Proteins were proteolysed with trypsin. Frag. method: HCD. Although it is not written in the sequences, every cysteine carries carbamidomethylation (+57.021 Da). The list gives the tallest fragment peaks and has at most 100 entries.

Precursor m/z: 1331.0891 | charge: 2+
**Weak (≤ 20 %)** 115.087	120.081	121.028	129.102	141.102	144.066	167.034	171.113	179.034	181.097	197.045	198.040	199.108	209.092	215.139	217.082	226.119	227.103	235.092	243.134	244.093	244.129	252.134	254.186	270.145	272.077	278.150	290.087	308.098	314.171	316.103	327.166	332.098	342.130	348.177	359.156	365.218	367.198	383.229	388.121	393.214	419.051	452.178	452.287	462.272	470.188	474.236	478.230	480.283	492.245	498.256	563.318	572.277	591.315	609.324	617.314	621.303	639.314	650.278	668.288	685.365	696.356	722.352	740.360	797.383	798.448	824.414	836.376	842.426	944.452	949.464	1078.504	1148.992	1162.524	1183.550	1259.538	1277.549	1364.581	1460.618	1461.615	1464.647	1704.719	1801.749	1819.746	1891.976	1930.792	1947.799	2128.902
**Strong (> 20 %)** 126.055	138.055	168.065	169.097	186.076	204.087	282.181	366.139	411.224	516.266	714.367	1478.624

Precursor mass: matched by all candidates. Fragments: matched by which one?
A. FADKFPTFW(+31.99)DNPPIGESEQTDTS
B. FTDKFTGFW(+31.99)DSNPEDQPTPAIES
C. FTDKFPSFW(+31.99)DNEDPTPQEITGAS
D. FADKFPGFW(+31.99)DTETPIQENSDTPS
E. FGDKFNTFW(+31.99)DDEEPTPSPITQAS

B, FTDKFTGFW(+31.99)DSNPEDQPTPAIES.

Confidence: strong
Fragment matches: 120.081 = immonium F | 217.082 = y2-H2O | 235.092 = y2 | 252.134 = int. TPA-H2O | 270.145 = int. TPA | 282.181 = int. PAI | 314.171 = int. AIE | 327.166 = int. QPT | 342.130 = int. PED | 348.177 = y3 | 367.198 = int. PTPA | 383.229 = int. TPAI | 411.224 = int. PAIE | 470.188 = int. PEDQ | 474.236 = b4-H2O | 480.283 = int. PTPAI | 492.245 = b4 | 498.256 = y5-H2O | 516.266 = y5 | 609.324 = int. PTPAIE | 617.314 = y6 | 621.303 = b5-H2O | 639.314 = b5 | 668.288 = int. PEDQPT | 696.356 = y7-H2O | 714.367 = y7 | 722.352 = b6-H2O | 740.360 = b6 | 797.383 = b7 | 824.414 = y8-H2O | 842.426 = y8 | 944.452 = b8 | 1148.992 = b20-NH3^2+ | 1162.524 = b9 | 1183.550 = y11 | 1259.538 = b10-H2O | 1277.549 = b10 | 1364.581 = b11 | 1460.618 = b12-H2O | 1478.624 = b12 | 1704.719 = b14 | 1801.749 = b15-H2O | 1819.746 = b15 | 1930.792 = b16-NH3 | 1947.799 = b16